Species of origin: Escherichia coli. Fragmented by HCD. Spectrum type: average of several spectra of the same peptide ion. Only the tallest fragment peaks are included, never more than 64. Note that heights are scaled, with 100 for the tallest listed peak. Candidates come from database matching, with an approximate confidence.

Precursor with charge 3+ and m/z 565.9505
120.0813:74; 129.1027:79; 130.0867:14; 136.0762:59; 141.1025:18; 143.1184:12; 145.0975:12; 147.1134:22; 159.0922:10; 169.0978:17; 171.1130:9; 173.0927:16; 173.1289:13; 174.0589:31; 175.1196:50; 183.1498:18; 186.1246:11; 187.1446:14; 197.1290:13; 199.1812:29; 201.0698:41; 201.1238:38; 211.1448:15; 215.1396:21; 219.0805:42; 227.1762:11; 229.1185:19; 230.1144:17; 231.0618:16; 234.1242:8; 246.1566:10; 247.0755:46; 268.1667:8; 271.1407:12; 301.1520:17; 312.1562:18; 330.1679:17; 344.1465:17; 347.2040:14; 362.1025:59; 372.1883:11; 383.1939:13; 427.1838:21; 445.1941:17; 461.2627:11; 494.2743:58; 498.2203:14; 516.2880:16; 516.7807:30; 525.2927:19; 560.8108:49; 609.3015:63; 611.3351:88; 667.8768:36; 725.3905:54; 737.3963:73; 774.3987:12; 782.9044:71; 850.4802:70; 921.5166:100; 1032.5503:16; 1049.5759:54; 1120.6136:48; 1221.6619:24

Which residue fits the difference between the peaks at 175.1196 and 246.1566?
The gap equals 71.0370 and corresponds to alanine (A), which has a residue mass of 71.0371.

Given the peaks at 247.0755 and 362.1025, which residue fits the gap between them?
The separation is 115.0270, consistent with aspartate (D) at residue mass 115.0269.

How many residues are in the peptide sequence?
Peptide length = 15 residues.

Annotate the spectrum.
y1 = 175.1196; y2 = 246.1566; y3 = 347.2040; y4 = 494.2743; y5 = 609.3015; y6 = 737.3963; y7 = 850.4802; y8 = 921.5166; y8(2+) = 461.2627; y9 = 1049.5759; y9(2+) = 525.2927; y10 = 1120.6136; y10(2+) = 560.8108; y11 = 1221.6619; y11(2+) = 611.3351; y12(2+) = 667.8768; y13(2+) = 725.3905; y14(2+) = 782.9044; b2 = 247.0755; b3 = 362.1025; y9-NH3 = 1032.5503; y9-H2O(2+) = 516.2880; y9-NH3(2+) = 516.7807; a2 = 219.0805; internal TA-CO = 145.0975; internal TA = 173.0927; internal LT-CO = 187.1446; internal LT-H2O = 197.1290; internal DL-CO = 201.1238; internal LT = 215.1396; internal DL = 229.1185; internal DD = 231.0618; internal AQA = 271.1407; internal TAQ = 301.1520; internal DLT-H2O = 312.1562; internal DLT = 330.1679; internal DDL = 344.1465; internal TAQA = 372.1883; internal DDLT = 445.1941; imm. F = 120.0813

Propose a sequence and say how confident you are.
MDDLTAQALKDFTAR (almost certain, 99%)

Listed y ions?
y1, y2, y3, y4, y5, y6, y7, y8, y9, y10, y11, y12, y13 and y14.